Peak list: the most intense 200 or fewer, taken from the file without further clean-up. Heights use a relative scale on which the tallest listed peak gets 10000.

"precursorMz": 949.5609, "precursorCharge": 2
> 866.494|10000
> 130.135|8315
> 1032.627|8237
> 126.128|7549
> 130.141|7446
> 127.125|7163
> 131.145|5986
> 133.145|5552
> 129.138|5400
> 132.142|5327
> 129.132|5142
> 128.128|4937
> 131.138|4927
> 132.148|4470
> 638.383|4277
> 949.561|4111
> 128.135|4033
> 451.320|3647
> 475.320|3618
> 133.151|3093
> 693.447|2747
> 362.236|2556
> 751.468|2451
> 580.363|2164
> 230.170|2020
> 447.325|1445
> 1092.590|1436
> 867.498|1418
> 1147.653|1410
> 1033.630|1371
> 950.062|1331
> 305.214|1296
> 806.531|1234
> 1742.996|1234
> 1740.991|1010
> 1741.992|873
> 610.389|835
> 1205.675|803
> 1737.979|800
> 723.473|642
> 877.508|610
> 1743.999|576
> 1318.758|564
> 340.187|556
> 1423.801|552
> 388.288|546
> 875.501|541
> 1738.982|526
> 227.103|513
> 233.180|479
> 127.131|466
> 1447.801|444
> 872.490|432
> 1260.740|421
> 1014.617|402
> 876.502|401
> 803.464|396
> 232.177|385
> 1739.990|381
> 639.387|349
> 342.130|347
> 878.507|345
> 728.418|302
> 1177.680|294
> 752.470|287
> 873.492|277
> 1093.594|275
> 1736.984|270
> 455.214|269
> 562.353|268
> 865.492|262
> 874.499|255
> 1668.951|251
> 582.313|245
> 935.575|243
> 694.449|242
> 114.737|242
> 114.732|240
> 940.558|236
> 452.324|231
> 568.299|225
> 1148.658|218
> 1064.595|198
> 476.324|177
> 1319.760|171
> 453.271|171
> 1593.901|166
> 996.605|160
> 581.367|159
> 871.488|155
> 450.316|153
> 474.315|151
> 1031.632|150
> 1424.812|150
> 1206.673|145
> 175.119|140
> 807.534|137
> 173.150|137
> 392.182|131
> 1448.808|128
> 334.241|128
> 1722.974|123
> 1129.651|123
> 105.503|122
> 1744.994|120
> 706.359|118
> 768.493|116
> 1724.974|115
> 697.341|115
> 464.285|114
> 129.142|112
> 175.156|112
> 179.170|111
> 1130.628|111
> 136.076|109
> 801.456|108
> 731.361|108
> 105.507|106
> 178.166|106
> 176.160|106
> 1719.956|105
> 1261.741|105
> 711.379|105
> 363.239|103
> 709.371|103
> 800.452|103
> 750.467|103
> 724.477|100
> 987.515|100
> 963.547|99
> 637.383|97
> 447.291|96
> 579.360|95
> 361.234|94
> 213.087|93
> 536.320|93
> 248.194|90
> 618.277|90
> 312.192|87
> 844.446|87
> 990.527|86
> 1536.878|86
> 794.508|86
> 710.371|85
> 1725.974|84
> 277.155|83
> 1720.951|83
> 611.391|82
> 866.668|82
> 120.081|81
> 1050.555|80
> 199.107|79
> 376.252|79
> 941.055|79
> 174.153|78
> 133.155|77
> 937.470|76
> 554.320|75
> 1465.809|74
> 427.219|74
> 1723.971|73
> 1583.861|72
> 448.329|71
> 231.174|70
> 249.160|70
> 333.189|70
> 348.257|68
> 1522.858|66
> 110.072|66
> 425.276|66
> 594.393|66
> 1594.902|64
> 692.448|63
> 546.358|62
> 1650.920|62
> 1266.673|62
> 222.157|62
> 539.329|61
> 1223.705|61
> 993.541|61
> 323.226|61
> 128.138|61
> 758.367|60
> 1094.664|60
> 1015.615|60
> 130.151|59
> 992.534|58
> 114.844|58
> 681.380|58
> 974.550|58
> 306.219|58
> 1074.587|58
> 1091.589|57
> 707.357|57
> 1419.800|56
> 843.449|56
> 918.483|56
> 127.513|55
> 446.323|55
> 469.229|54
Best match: (+304.21)-GIYIDPEILEK(+304.21)
Confidence: 0.99
Competing matches: none
Molecular formula: C76[13C]14H146N14[15N]4O25; Calculated mass: 1897.1058 Da; Mass error: +0.8 ppm; Intensity explained: 87%; Backbone bonds with an ion: 10 of 10; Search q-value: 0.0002; Organism: Homo sapiens; Residues the ladder does not order: none
Matched peaks: 451.32 -> y1; 580.36 -> y2; 693.45 -> y3; 806.53 -> y4; 935.58 -> y5; 1032.63 -> y6; 1147.65 -> y7; 1260.74 -> y8; 1423.80 -> y9; 1536.88 -> y10; 362.24 -> b1; 475.32 -> b2; 638.38 -> b3; 751.47 -> b4; 866.49 -> b5; 963.55 -> b6; 1092.59 -> b7; 1205.68 -> b8; 1318.76 -> b9; 1447.80 -> b10; 562.35 -> y2-H2O; 1014.62 -> y6-H2O; 1129.65 -> y7-H2O; 1130.63 -> y7-NH3; 1074.59 -> b7-H2O; 334.24 -> a1; 447.33 -> a2; 610.39 -> a3; 723.47 -> a4; 1064.60 -> a7; 1177.68 -> a8; 1419.80 -> a10; 940.56 -> precursor-H2O++; 949.56 -> precursor++; 199.11 -> int(PE-CO); 213.09 -> int(DP); 227.10 -> int(PE); 249.16 -> int(IY-CO); 277.16 -> int(IY); 340.19 -> int(PEI); 342.13 -> int(DPE); 392.18 -> int(YID); 453.27 -> int(PEIL); 455.21 -> int(IDPE); 582.31 -> int(PEILE); 136.08 -> immonium Y; 305.21 -> intact tag; 126.13 -> reporter; 127.13 -> reporter; 127.13 -> reporter; 128.13 -> reporter; 128.14 -> reporter; 128.14 -> reporter; 129.13 -> reporter; 129.14 -> reporter; 129.14 -> reporter; 130.14 -> reporter; 130.14 -> reporter; 131.14 -> reporter; 131.15 -> reporter; 132.14 -> reporter; 132.15 -> reporter; 133.15 -> reporter; 133.15 -> reporter; 133.16 -> reporter; 306.22 -> intact tag M+1; 363.24 -> b1 M+1; 448.33 -> a2 M+1; 452.32 -> y1 M+1; 476.32 -> b2 M+1; 581.37 -> y2 M+1; 611.39 -> a3 M+1; 639.39 -> b3 M+1; 694.45 -> y3 M+1; 724.48 -> a4 M+1; 752.47 -> b4 M+1; 807.53 -> y4 M+1; 867.50 -> b5 M+1; 941.06 -> precursor-H2O++ M+1; 950.06 -> precursor++ M+1; 1015.62 -> y6-H2O M+1; 1033.63 -> y6 M+1; 1093.59 -> b7 M+1; 1148.66 -> y7 M+1; 1206.67 -> b8 M+1; 1261.74 -> y8 M+1; 1319.76 -> b9 M+1; 1424.81 -> y9 M+1; 1448.81 -> b10 M+1

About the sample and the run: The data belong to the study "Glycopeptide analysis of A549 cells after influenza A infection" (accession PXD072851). Sample conditions: organism: Homo sapiens; influenza A virus; strain: A549; material: cells; fraction: F13. The protease used was trypsin. How were the ions fragmented? By HCD.